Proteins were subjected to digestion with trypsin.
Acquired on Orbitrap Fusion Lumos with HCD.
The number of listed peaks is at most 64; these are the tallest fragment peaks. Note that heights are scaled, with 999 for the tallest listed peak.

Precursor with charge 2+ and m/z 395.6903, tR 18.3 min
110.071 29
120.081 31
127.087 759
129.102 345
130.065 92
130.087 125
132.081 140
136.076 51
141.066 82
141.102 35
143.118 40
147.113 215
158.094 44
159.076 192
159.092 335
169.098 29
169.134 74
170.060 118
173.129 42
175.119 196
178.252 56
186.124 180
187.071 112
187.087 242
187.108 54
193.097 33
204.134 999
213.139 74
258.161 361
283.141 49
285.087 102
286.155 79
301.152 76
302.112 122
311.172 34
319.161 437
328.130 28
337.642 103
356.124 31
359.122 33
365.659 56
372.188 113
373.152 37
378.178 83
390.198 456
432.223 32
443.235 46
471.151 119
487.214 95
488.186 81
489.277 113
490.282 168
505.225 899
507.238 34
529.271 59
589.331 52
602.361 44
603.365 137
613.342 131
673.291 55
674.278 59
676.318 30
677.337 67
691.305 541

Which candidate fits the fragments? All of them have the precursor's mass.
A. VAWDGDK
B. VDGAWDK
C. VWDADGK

Best fit: C
Tally of matched b and y ions: 3 for A, 2 for B and 7 for C.

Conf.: almost certain, 99%
Fragment matches: 147.11: y(1)+ +K, 204.13: y(2)+ +G, 319.16: y(3)+ +D, 390.20: y(4)+ +A, 505.23: y(5)+ +D, 691.31: y(6)+ +W, 286.16: b(2)+ +VW, 129.10: y(1)-H2O+, 130.09: y(1)-NH3+, 186.12: y(2)-H2O+, 187.11: y(2)-NH3+, 301.15: y(3)-H2O+, 372.19: y(4)-H2O+, 187.09: y(4)-NH3++, 487.21: y(5)-H2O+, 673.29: y(6)-H2O+, 674.28: y(6)-NH3+, 337.64: y(6)-NH3++, 258.16: a(2)+, 159.08: internal DA-CO, 187.07: internal DA, 302.11: internal WD, 359.12: internal DADG, 373.15: internal WDA, 159.09: immonium W